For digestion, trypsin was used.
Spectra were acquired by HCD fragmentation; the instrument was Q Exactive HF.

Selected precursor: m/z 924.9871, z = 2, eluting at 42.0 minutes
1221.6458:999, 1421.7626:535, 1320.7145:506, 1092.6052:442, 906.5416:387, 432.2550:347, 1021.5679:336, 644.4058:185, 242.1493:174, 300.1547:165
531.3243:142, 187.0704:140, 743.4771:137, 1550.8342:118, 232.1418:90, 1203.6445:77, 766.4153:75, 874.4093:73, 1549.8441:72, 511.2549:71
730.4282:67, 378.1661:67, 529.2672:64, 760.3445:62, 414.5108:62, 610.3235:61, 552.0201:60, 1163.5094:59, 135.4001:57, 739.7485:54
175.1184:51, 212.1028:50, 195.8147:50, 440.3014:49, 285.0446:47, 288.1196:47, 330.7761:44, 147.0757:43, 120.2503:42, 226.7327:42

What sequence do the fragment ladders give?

The precursor has m/z 924.9871 and charge 2+, which gives a neutral mass of 1847.960 Da.

Reading the y ions from the C-terminus, with water plus a proton (19.018) as the start:
y1 175.1184: +156.1006 = R
y2 232.1418: +57.0234 = G
y4 432.2550: +200.1132 = a mass that would fit L/I + S, or T + V
y5 531.3243: +99.0693 = V
y6 644.4058: +113.0815 = L/I
y7 743.4771: +99.0713 = V
y8 906.5416: +163.0645 = Y
y9 1021.5679: +115.0263 = D
y10 1092.6052: +71.0373 = A
y11 1221.6458: +129.0406 = E
y12 1320.7145: +99.0687 = V
y13 1421.7626: +101.0481 = T
Delta (MH+ - last y): 427.20 = a stretch that the mass alone does not identify

b ladder as read from the N-terminus, with a proton (1.007) as the base:
b ion 187.0704: +186.0631 = a mass that would fit W, or A + D, or E + G
b ion 300.1547: +113.0843 = L/I
b ion 529.2672: +229.1125 = a mass that would fit Q + T

b 300.1547 plus y 1421.7626 differs from the neutral mass plus two protons by 128.06 = Q

The steps fix (186.0631 Da)LQTVEADYVLV(200.1132 Da)GR, where a mass stands for residues that they leave open. L = Leu or Ile.

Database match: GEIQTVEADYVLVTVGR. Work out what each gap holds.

186.0631 = GE (calculated 186.064)
200.1132 = TV (calculated 200.116)
Total: 1847.963 Da calculated, 1847.960 Da from the precursor.

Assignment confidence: very strong, 99%
Fragment assignments:
m/z 175.1184: y1
m/z 187.0704: b2
m/z 232.1418: y2
m/z 242.1493: internal IQ
m/z 300.1547: b3
m/z 378.1661: internal DYV
m/z 432.2550: y4
m/z 511.2549: b5-H2O
m/z 529.2672: b5
m/z 531.3243: y5
m/z 610.3235: b6-H2O
m/z 644.4058: y6
m/z 743.4771: y7
m/z 766.4153: y14-H2O²⁺
m/z 906.5416: y8
m/z 1021.5679: y9
m/z 1092.6052: y10
m/z 1203.6445: y11-H2O
m/z 1221.6458: y11
m/z 1320.7145: y12
m/z 1421.7626: y13